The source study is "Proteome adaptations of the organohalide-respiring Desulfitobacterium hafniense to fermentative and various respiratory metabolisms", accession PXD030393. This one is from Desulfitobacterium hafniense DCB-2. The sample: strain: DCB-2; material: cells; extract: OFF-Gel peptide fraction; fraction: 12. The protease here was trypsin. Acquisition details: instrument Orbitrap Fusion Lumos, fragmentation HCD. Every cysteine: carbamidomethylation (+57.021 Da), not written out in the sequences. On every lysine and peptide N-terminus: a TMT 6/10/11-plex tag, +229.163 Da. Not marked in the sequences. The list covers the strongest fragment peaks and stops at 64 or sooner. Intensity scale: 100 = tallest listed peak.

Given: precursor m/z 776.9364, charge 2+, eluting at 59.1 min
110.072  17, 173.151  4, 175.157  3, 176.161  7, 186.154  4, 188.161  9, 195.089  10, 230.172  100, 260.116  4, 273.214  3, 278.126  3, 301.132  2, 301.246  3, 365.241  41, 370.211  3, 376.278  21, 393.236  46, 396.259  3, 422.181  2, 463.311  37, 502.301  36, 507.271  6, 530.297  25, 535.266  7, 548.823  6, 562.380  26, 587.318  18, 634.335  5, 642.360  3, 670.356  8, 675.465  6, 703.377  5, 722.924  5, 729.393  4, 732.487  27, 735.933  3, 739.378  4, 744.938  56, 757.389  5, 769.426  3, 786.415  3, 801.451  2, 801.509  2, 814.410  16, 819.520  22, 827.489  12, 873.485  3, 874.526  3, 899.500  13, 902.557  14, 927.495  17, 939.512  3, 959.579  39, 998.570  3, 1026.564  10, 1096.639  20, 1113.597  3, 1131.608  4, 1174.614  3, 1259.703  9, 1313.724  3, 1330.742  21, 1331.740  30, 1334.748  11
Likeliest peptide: YHGM[Oxidation]SGIVSK (prob. 99%)
Theoretical neutral mass: 1551.8485 Da | Precursor error: +6.3 ppm | Share of listed intensity explained: 72% | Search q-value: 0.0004 | From protein: tryptophan synthase (Dhaf_0861, B8FX38) | Position in protein: 343-352 | Species: Desulfitobacterium hafniense | Neutral mass: 1551.858 Da | Residues the ladder does not order: none
Peak labels:
110.072  17 (H immonium), 173.151  4 (?), 175.157  3 (?), 176.161  7 (?), 186.154  4 (?), 188.161  9 (?), 195.089  10 (?), 230.172  100 (tag ion), 260.116  4 (?), 273.214  3 (?), 278.126  3 (?), 301.132  2 (?), 301.246  3 (?), 365.241  41 (a1), 370.211  3 (?), 376.278  21 (y1), 393.236  46 (b1), 396.259  3 (?), 422.181  2 (?), 463.311  37 (y2), 502.301  36 (a2), 507.271  6 (?), 530.297  25 (b2), 535.266  7 (?), 548.823  6 (?), 562.380  26 (y3), 587.318  18 (b3), 634.335  5 (?), 642.360  3 (?), 670.356  8 (b4-CH4SO), 675.465  6 (y4), 703.377  5 (?), 722.924  5 (?), 729.393  4 (?), 732.487  27 (y5), 735.933  3 (?), 739.378  4 (?), 744.938  56 (p-CH4SO++), 757.389  5 (b5-CH4SO), 769.426  3 (?), 786.415  3 (?), 801.451  2 (?), 801.509  2 (y6-H2O), 814.410  16 (b6-CH4SO), 819.520  22 (y6), 827.489  12 (?), 873.485  3 (?), 874.526  3 (?), 899.500  13 (?), 902.557  14 (y7-CH4SO), 927.495  17 (b7-CH4SO), 939.512  3 (?), 959.579  39 (y8-CH4SO), 998.570  3 (?), 1026.564  10 (b8-CH4SO), 1096.639  20 (y9-CH4SO), 1113.597  3 (b9-CH4SO), 1131.608  4 (?), 1174.614  3 (?), 1259.703  9 (?), 1313.724  3 (?), 1330.742  21 (?), 1331.740  30 (?), 1334.748  11 (?)